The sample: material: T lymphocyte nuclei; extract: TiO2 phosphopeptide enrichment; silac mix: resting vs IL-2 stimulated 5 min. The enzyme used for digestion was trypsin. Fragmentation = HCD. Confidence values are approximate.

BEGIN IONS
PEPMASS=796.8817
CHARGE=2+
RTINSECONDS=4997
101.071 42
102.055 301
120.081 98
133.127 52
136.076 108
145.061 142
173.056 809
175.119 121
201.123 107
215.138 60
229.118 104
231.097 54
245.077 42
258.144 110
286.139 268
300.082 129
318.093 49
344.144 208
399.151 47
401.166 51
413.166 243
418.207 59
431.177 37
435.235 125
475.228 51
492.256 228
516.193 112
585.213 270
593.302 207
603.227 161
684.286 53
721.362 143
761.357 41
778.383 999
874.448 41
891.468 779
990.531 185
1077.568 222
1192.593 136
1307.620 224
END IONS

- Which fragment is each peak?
  immonium Q 101.071
immonium E 102.055
immonium Y 136.076
a1 145.061
b1 173.056
y1 175.119
int(ID-28) 201.123
int(ID) 229.118
a2 258.144
b2 286.139
int(DDS-18) 300.082
int(DDS) 318.093
int(IDD) 344.144
b3 401.166
y3-17 418.207
int(IDDS) 431.177
y3 435.235
y4-17 475.228
y4 492.256
b4 516.193
b5-18 585.213
y5 593.302
b5 603.227
b6-18 684.286
y6 721.362
y7-17 761.357
y7 778.383
y8-17 874.448
y8 891.468
y9 990.531
y10 1077.568
y11 1192.593
y12 1307.620

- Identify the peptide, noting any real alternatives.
  (+43.01)-EIDDSVLGQTGPYR, very strong

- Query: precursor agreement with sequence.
  The theoretical value, m/z 796.8812, yields a relative error of +0.6 ppm.

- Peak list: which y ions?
  y1, y3, y4, y5, y6, y7, y8, y9, y10, y11 and y12.

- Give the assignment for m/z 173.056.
  m/z 173.056 is labelled b1, which refers to the first residue (E), charge 1+.

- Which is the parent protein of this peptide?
  Mitochondrial import inner membrane translocase subunit TIM44 (TIMM44, O43615), residues 189 to 202.